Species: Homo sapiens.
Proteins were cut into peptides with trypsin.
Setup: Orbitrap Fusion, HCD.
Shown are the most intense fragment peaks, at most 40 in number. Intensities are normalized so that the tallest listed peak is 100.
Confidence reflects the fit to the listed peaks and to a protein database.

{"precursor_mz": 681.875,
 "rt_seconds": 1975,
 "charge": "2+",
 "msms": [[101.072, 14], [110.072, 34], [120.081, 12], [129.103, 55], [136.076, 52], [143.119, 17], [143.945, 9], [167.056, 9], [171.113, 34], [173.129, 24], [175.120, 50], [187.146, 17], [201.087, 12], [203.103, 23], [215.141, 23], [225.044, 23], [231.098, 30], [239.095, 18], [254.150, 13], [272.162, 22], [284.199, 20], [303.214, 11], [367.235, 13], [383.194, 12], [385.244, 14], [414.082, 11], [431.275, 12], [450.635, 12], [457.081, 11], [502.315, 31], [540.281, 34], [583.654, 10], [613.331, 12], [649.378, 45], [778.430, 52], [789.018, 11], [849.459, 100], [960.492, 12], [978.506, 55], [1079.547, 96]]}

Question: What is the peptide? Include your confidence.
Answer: ATLETPTFAQKR (confident, 98%)

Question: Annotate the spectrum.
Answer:
- 101.072: imm. Q
- 120.081: imm. F
- 175.120: y(1)
- 303.214: y(2)
- 431.275: y(3)
- 502.315: y(4)
- 613.331: b(6)
- 649.378: y(5)